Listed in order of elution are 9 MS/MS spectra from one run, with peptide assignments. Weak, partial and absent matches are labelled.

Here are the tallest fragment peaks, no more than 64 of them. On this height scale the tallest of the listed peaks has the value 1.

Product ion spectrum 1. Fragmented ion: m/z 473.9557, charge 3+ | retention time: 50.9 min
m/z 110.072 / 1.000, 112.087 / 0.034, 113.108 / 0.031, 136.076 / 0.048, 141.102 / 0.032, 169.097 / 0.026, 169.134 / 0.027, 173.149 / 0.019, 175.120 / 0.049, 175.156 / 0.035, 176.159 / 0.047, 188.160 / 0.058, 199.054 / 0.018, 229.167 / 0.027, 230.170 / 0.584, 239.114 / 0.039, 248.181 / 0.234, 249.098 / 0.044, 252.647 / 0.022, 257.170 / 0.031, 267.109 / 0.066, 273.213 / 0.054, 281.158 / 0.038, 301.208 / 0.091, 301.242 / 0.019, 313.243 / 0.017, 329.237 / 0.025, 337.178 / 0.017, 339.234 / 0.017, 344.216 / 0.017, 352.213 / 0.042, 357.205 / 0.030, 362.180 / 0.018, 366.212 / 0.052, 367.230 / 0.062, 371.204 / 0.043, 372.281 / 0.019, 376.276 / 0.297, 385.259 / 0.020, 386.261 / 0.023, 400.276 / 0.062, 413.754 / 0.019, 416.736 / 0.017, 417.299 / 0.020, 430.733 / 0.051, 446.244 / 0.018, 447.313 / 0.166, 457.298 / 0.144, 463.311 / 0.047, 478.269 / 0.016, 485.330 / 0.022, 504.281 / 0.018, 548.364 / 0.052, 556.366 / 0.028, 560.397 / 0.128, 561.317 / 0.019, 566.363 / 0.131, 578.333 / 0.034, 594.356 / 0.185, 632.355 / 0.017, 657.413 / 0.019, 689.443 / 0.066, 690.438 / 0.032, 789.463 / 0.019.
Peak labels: Imm-H = 110.072, intact tag = 230.170, internal HE-CO = 239.114, internal HE-H2O = 249.098, internal HE = 267.109, a1 = 273.213, b1 = 301.208, b5-H2O²⁺ = 357.205, b5²⁺ = 366.212, a2 = 372.281, y1 = 376.276, b2 = 400.276, y5²⁺ = 413.754, b6²⁺ = 430.733, y2 = 447.313, b3 = 457.298, b7-H2O²⁺ = 478.269, y3 = 560.397, a4 = 566.363, b4 = 594.356, y4 = 689.443
Suggested sequence: [+229.1629]-AVGHHEIAK[+229.1629]
ID confidence: confident
Competing matches: -
Elemental formula: C58[13C]8H108N16[15N]2O16
Neutral mass: 1418.845 Da

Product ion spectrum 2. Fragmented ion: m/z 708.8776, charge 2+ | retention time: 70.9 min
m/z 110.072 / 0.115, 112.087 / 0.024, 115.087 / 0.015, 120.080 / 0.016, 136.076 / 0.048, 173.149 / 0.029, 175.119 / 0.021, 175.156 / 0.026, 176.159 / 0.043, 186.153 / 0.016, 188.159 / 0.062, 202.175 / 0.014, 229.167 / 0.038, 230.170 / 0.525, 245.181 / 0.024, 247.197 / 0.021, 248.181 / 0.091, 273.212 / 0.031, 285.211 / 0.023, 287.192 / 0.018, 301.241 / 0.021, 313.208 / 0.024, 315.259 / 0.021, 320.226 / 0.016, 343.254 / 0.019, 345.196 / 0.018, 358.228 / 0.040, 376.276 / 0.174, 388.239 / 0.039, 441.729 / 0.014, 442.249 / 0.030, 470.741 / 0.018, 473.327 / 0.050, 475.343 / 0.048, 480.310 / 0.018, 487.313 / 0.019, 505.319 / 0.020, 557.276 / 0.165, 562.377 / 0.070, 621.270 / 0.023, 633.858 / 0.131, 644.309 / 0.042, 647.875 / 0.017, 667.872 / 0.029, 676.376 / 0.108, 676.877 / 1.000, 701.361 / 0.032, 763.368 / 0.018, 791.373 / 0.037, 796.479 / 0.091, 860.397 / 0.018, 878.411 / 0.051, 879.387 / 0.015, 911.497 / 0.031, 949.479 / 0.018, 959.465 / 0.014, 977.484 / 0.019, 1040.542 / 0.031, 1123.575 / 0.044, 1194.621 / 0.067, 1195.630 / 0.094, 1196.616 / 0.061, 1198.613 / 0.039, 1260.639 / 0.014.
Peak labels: Imm-F = 120.080, intact tag = 230.170, y1 = 376.276, b2-CH4SO = 442.249, y2 = 475.343, b3-CH4SO = 557.276, y3 = 562.377, b3 = 621.270, b4-CH4SO = 644.309, precursor-CH4SO²⁺ = 676.877, b5-CH4SO = 791.373, y5 = 796.479, b6-CH4SO = 878.411, y6 = 911.497, y7 = 1040.542
Suggested sequence: [+229.1629]-M[+15.9949]EDSFSVK[+229.1629]
ID confidence: probable
Competing matches: -
Elemental formula: C56[13C]8H103N11[15N]2O20S
Neutral mass: 1415.741 Da

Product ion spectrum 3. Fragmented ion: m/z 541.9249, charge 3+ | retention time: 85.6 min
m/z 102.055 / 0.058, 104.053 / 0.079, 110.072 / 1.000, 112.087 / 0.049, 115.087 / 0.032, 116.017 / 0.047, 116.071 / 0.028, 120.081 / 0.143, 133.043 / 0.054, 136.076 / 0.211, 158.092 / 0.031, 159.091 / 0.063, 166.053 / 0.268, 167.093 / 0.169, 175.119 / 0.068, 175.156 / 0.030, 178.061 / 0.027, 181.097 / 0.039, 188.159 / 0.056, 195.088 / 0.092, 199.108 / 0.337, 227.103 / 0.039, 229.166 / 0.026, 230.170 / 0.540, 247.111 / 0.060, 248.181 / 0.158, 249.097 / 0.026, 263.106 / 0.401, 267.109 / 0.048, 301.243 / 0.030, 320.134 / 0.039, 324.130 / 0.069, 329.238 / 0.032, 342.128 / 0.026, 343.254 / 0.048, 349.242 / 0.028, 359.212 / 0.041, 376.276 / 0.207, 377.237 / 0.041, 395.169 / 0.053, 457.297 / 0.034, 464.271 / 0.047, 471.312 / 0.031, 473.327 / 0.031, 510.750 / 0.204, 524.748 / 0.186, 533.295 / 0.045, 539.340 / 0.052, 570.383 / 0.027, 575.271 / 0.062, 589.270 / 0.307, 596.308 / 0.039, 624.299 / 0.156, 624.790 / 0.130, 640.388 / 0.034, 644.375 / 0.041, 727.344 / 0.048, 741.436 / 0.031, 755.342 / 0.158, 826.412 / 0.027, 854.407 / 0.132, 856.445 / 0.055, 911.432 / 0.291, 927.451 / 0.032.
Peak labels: Imm-E = 102.055, Imm-M = 104.053, Imm-H = 110.072, Imm-F = 120.081, Imm-C(cam) = 133.043, y1 = 166.053, internal GH-CO = 167.093, internal GH = 195.088, y2-CH4SO = 199.108, intact tag = 230.170, internal HE-H2O = 249.097, y2 = 263.106, internal HE = 267.109, internal GHE = 324.130, a1 = 349.242, b1 = 377.237, internal GHEA = 395.169, b2 = 464.271, b7²⁺ = 524.748, b8²⁺ = 589.270, a3 = 596.308, b3 = 624.299, b9²⁺ = 624.790, a4 = 727.344, b4 = 755.342, a5 = 826.412, b5 = 854.407, b6 = 911.432
Suggested sequence: [+229.1629]-FSC[+57.0215]MVGHEALPM[+15.9949]
ID confidence: confident
Competing matches: -
Elemental formula: C67[13C]4H111N16[15N]O20S3
Neutral mass: 1622.753 Da

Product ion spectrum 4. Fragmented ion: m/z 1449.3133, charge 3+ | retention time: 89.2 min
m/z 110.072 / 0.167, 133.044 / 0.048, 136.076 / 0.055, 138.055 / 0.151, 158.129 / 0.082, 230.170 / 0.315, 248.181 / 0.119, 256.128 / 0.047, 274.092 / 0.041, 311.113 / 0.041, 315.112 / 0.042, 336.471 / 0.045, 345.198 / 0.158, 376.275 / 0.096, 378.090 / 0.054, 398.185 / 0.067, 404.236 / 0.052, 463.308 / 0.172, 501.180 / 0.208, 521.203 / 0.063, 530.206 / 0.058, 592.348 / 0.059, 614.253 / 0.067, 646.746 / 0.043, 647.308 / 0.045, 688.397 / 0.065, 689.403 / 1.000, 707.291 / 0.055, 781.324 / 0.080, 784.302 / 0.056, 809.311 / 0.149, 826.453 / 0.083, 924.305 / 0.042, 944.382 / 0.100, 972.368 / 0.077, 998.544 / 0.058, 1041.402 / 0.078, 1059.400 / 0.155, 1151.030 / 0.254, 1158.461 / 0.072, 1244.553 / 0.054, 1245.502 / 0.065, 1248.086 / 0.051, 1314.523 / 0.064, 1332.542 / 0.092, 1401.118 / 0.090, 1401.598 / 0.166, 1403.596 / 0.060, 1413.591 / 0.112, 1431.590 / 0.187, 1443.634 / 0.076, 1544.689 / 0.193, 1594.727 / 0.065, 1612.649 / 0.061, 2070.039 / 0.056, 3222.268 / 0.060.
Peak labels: Imm-H = 110.072, Imm-C(cam) = 133.044, Imm-Y = 136.076, intact tag = 230.170, internal PGC[+57.0215] = 315.112, b1 = 345.198, y1 = 376.275, internal C[+57.0215]GC[+57.0215] = 378.090, a2 = 404.236, y2 = 463.308, y3 = 592.348, y4 = 689.403, internal PWNHGD = 707.291, b5 = 809.311, y5 = 826.453, a6 = 944.382, b6 = 972.368, y7 = 998.544, b7-H2O = 1041.402, b7 = 1059.400, y18²⁺ = 1151.030, b8 = 1158.461, b9 = 1245.502, b10-H2O = 1314.523, b10 = 1332.542, y23²⁺ = 1401.118, b11-H2O = 1413.591, b11 = 1431.590, b12 = 1544.689
Suggested sequence: [+229.1629]-DSC[+57.0215]GC[+57.0215]YSVSSVLPGC[+57.0215]ADPWNHGDTFSC[+57.0215]TATHPESK[+229.1629] at M+1
ID confidence: probable
Competing matches: -
Elemental formula: C177[13C]8H276N48[15N]2O63S4
Neutral mass: 4344.918 Da (M+1 peak)

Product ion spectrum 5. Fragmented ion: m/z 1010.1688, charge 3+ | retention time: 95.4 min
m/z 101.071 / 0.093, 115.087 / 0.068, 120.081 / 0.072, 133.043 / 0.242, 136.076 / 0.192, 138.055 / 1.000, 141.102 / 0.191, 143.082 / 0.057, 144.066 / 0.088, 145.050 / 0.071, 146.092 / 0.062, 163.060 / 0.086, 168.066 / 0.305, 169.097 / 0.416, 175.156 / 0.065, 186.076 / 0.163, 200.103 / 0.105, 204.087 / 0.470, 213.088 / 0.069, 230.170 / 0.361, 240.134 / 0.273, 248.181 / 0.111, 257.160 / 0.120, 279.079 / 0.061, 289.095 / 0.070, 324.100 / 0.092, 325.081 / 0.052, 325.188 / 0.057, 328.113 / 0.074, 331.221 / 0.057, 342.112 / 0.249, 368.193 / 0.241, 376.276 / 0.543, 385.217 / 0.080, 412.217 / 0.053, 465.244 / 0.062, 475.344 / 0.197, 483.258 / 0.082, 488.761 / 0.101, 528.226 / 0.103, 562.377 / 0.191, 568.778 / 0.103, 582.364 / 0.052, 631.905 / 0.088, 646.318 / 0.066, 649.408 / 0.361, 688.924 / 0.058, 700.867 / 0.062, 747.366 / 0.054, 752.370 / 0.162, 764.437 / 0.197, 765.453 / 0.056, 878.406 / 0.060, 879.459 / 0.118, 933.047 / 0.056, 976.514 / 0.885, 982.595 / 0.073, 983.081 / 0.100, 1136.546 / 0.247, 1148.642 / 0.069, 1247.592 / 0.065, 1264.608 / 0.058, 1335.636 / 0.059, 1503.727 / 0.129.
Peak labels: Imm-Q = 101.071, a2 = 115.087, Imm-C(cam) = 133.043, Imm-Y = 136.076, b2 = 143.082, intact tag = 230.170, internal PAA = 240.134, internal PDD = 328.113, internal PAAQ = 368.193, y1 = 376.276, y2 = 475.344, b6-H2O = 483.258, y7²⁺ = 488.761, internal PAAQC[+57.0215] = 528.226, y3 = 562.377, y8²⁺ = 568.778, b7-H2O = 646.318, y4 = 649.408, b8-H2O = 747.366, y12²⁺ = 752.370, y5 = 764.437, b9-H2O = 878.406, y6 = 879.459, y7 = 976.514, y8 = 1136.546, y9 = 1264.608, y10 = 1335.636, y12 = 1503.727
Suggested sequence: AATGSLYTMSSQLTLPAAQC[+57.0215]PDDSSVK[+229.1629]
ID confidence: probable
Competing matches: -
Elemental formula: C125[13C]4H211N32[15N]O46S2
Neutral mass: 3027.485 Da

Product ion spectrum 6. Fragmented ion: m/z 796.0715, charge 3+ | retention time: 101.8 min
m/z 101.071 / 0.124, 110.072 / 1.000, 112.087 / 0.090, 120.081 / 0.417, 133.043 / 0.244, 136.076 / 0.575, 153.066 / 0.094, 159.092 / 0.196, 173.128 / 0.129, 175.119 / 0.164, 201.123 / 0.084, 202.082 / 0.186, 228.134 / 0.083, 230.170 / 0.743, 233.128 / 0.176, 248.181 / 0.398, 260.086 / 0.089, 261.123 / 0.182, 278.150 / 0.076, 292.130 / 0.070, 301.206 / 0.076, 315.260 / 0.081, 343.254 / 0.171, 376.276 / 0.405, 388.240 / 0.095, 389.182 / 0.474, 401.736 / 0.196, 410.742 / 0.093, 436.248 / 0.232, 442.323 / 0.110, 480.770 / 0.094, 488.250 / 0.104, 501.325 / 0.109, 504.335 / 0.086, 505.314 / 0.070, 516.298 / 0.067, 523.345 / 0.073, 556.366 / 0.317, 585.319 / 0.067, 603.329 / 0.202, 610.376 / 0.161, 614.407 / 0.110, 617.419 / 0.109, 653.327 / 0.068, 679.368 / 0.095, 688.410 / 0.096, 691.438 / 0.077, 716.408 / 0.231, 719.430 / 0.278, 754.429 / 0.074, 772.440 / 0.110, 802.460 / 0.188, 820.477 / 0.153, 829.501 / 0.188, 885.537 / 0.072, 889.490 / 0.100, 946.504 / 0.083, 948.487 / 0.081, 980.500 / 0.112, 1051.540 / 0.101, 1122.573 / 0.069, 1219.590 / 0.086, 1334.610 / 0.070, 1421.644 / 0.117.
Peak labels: Imm-Q = 101.071, Imm-H = 110.072, Imm-R-NH3 = 112.087, Imm-F = 120.081, Imm-Y = 136.076, Imm-W = 159.092, y1 = 175.119, intact tag = 230.170, b1 = 301.206, b2 = 388.240, b3 = 516.298, b4-H2O = 585.319, b4 = 603.329, b5 = 716.408, b6 = 829.501, y9 = 1219.590
Suggested sequence: [+229.1629]-ASQSLLHSNGNTYLYWFR
ID confidence: possible
Competing matches: -
Neutral mass: 2385.193 Da

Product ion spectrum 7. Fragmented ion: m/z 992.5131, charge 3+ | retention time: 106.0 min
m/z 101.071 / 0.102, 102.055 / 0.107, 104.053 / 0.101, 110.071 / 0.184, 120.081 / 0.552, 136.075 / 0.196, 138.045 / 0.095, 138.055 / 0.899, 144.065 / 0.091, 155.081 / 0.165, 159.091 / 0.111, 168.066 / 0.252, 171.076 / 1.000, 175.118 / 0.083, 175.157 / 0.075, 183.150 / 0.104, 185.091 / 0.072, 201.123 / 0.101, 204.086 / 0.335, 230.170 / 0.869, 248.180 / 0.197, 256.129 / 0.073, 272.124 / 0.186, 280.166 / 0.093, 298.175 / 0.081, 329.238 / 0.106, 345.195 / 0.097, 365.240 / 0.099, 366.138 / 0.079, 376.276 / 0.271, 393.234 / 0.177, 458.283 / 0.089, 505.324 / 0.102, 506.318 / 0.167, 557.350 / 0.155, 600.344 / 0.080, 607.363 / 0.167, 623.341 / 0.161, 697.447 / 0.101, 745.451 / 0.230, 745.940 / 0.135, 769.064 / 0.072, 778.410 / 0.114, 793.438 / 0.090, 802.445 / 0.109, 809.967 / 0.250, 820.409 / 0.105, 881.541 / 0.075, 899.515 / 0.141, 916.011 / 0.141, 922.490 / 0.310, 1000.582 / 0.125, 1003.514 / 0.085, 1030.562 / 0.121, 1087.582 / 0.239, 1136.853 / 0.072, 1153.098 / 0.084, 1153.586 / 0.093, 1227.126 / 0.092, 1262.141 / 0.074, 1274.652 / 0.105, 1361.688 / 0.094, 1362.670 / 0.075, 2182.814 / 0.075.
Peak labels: Imm-Q = 101.071, Imm-E = 102.055, Imm-M = 104.053, Imm-F = 120.081, Imm-Y = 136.075, Imm-W = 159.091, intact tag = 230.170, a1 = 365.240, b1 = 393.234, b2 = 506.318, b3 = 607.363, internal EPLK[+229.1629] = 697.447, b8²⁺ = 745.451, b4 = 793.438, b9²⁺ = 809.967, b11²⁺ = 916.011, b5 = 922.490, b13²⁺ = 1030.562, b14²⁺ = 1087.582, b15²⁺ = 1153.098, b17²⁺ = 1262.141
Suggested sequence: [+229.1629]-YLTWEPLK[+229.1629]EPDQTNMFAVTSM[+15.9949]
ID confidence: likely
Competing matches: [+229.1629]-YLTWEPLK[+229.1629]EPDQTNM[+15.9949]FAVTSM (unlikely)
Neutral mass: 2974.517 Da

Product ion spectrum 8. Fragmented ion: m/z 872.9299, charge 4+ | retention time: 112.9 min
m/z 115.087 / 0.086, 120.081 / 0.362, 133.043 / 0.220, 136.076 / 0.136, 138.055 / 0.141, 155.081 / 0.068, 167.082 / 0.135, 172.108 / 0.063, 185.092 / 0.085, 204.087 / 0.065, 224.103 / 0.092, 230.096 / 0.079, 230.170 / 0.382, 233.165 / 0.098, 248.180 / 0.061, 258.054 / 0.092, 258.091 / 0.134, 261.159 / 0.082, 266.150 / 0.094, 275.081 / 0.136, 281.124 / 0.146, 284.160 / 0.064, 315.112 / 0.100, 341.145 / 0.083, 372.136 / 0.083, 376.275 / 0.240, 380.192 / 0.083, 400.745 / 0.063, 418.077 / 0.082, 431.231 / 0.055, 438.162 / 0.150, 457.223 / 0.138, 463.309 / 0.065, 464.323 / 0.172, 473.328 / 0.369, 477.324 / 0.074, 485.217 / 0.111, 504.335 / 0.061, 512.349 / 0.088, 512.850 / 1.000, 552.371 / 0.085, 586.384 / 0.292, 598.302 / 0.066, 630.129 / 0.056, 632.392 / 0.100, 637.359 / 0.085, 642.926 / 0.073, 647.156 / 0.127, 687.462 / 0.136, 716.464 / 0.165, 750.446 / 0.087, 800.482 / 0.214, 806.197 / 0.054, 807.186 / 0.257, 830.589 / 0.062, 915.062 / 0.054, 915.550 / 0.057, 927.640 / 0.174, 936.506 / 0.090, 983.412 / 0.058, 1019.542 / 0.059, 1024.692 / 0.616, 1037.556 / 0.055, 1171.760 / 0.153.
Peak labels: Imm-C(cam) = 133.043, Imm-Y = 136.076, intact tag = 230.170, y1 = 376.275, y2 = 477.324, y4 = 687.462, b5 = 983.412
Suggested sequence: [+229.1629]-WEYC[+57.0215]DVSAC[+57.0215]SALDIADPEGSLTEPLTK[+229.1629] at M+3
ID confidence: possible
Competing matches: -
Neutral mass: 3487.690 Da (M+3 peak)

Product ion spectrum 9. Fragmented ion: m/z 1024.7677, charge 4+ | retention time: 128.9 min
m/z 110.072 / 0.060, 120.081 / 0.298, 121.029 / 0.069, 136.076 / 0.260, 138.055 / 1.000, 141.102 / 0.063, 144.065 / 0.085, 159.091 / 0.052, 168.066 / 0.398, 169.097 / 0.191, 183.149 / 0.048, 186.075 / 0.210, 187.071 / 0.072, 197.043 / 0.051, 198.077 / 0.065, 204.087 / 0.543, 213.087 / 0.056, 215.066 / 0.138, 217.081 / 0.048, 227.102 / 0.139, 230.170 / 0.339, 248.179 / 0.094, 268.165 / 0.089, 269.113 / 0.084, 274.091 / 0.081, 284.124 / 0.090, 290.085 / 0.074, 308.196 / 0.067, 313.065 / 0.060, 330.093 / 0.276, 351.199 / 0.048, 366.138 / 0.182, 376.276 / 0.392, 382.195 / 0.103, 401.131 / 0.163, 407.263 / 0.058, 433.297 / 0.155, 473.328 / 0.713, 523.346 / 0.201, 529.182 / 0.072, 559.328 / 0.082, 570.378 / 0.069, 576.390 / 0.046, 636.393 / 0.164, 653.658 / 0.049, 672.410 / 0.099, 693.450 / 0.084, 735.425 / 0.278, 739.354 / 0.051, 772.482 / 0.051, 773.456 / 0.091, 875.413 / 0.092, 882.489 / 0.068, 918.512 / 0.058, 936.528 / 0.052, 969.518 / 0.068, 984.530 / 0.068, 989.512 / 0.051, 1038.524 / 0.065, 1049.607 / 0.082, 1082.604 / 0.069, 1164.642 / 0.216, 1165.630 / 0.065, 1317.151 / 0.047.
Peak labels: Imm-F = 120.081, Imm-Y = 136.076, intact tag = 230.170, internal PEG = 284.124, y1 = 376.276, y2 = 523.346, b3 = 559.328, b4 = 672.410, y4 = 735.425, b5 = 773.456, y5 = 882.489, b6-H2O = 918.512, b6 = 936.528, y6 = 969.518, b7 = 1049.607, y7 = 1082.604, b8 = 1164.642
Suggested sequence: [+229.1629]-ETVLTYIDPEGSEVDIVEEN[+0.9840]DYTGIISFPDFK[+229.1629] at M+2
ID confidence: possible
Competing matches: [+229.1629]-ETVLTYIDPEGSEVDIVEENDYTGIISFPDFK[+229.1629] at M+3 (unlikely)
Neutral mass: 4095.042 Da (M+2 peak)

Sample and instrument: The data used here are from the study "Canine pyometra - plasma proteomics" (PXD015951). The origin of the sample is Canis lupus familiaris. Plasma proteome profiles of dogs with pyometra, a uterine inflammatory disease from secondary bacterial infection, were compared with clinically healthy dogs. Six healthy and six affected bitches were analysed with TMT sixplex labelling, with a pooled internal standard in each set. The sample: material: blood plasma. Proteolysis: trypsin. Acquired on Q Exactive Plus.